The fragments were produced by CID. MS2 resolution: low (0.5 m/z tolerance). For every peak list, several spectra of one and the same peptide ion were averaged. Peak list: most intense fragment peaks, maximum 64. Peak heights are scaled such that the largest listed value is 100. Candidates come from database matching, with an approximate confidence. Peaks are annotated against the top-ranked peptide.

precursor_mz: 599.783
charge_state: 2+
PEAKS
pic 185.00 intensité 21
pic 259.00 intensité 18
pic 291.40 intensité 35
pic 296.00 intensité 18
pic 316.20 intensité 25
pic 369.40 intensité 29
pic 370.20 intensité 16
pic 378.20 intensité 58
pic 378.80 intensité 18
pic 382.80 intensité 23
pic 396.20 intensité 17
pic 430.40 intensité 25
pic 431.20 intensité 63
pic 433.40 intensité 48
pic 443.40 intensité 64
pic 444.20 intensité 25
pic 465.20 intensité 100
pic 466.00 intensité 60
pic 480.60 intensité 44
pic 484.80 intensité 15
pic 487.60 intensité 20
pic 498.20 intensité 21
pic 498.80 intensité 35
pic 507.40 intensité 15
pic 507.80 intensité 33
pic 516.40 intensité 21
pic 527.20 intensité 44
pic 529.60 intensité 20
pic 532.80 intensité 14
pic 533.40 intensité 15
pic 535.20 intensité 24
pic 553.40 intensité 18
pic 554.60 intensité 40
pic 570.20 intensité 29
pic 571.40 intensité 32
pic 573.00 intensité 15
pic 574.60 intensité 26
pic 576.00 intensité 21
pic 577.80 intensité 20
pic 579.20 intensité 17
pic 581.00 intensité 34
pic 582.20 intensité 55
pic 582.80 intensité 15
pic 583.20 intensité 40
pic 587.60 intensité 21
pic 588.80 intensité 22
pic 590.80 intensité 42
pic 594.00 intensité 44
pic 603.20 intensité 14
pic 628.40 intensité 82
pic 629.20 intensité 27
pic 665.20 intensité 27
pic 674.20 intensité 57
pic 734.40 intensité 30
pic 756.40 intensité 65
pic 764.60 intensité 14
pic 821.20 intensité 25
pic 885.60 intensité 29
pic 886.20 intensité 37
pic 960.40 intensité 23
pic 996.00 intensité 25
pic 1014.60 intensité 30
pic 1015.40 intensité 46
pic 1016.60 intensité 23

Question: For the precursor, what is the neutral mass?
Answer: Taking the proton mass 1.00728 off the m/z and then multiplying by 2 gives 1197.551 Da.

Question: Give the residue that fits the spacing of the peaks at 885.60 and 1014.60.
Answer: Peak-to-peak difference 129.00; matches glutamate (E), residue mass 129.04.

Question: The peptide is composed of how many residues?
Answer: The peptide has 11 residues.

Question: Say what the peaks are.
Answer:
| m/z | ion |
|---|---|
| 291.40 | y(3) +SGK |
| 378.20 | y(4) +S |
| 465.20 | y(5) +S |
| 628.40 | y(6) +Y |
| 756.40 | y(7) +Q |
| 378.80 | y(7)^2+ |
| 885.60 | y(8) +E |
| 1014.60 | y(9) +E |
| 507.80 | y(9)^2+ |
| 185.00 | b(2) +AL |
| 443.40 | b(4) +EE |
| 571.40 | b(5) +Q |
| 734.40 | b(6) +Y |
| 553.40 | b(5)-H2O |
| 590.80 | precursor-H2O^2+ |
| 444.20 | b(4) M+1 |

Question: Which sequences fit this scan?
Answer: ALEEQYSSSGK
P(correct): 99%